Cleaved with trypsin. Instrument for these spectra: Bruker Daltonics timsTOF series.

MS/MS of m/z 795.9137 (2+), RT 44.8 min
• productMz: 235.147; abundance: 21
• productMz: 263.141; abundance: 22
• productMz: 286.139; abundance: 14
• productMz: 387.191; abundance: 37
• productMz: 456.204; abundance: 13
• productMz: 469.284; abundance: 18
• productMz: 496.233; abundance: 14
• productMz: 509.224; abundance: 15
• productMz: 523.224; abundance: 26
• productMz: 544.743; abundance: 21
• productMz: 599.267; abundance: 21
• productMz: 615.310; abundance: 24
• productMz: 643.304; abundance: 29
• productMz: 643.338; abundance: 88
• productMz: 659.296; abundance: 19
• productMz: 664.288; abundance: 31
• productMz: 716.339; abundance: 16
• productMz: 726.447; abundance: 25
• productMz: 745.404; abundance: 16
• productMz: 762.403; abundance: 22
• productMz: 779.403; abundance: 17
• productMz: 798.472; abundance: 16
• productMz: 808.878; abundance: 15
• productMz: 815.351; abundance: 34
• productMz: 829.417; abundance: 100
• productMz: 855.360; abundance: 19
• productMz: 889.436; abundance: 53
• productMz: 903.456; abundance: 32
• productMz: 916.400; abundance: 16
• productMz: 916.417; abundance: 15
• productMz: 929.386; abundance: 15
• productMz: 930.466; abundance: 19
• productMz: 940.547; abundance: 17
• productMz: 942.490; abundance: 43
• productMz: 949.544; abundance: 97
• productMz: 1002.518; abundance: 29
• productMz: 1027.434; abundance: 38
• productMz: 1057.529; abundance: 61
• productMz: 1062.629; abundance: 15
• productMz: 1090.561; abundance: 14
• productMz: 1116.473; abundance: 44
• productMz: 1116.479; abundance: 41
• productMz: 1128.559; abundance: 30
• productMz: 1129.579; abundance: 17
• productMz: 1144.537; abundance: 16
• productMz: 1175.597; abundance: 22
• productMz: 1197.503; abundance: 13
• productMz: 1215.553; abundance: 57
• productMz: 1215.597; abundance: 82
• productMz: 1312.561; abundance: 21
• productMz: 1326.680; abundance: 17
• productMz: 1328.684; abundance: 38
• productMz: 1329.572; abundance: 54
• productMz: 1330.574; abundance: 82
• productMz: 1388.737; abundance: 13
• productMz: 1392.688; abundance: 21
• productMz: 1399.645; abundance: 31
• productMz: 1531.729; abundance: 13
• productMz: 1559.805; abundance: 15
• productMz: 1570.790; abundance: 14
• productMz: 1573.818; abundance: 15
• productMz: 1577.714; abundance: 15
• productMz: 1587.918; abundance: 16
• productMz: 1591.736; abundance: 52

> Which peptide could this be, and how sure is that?
1. YVLSADIWPELER - very strong

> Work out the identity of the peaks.
y6 829.417 | y5 643.338 | y10 1215.597 | y8 1057.529 | y7 942.490 | y11 1328.684 | y9 1128.559 | b7 762.403 | b2 263.141 | a2 235.147 | b8-H2O 930.466

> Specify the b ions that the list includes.
b2 and b7.